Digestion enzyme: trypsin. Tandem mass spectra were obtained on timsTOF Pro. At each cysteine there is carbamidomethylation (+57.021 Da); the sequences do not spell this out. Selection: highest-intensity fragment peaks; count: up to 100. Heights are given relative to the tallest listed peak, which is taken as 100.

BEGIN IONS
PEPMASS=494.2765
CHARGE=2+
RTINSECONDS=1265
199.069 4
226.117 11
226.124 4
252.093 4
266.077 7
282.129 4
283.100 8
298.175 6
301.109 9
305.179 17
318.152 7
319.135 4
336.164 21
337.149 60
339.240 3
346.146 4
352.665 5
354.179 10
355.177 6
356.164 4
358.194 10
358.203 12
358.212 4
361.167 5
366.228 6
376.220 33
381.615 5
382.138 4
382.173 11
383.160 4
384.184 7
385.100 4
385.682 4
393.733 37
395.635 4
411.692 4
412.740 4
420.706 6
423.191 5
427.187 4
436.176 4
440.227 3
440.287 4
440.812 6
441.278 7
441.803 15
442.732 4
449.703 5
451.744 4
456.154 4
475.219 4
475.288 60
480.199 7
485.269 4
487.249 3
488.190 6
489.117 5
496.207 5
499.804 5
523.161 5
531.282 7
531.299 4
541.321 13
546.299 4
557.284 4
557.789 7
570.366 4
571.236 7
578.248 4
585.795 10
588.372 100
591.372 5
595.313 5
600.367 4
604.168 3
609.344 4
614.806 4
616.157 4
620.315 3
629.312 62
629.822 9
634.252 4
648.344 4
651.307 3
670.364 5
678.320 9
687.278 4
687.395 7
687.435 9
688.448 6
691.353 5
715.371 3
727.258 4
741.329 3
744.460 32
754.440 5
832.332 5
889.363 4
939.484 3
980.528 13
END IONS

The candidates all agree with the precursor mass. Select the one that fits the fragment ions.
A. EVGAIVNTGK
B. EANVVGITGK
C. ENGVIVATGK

C (ENGVIVATGK). Number of matched b and y ions: 1 for A, 2 for B and 7 for C.

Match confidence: secure
Peak annotations: 588.37 y6 | 475.29 y5 | 376.22 y4 | 744.46 y8 | 305.18 y3 | 382.17 b4-H2O | 301.11 b3 | 687.44 y7 | 283.10 b3-H2O | 595.31 b6-NH3 | 485.27 p-H2O++ | 358.21 y4-H2O | 383.16 b4-NH3 | 570.37 y6-H2O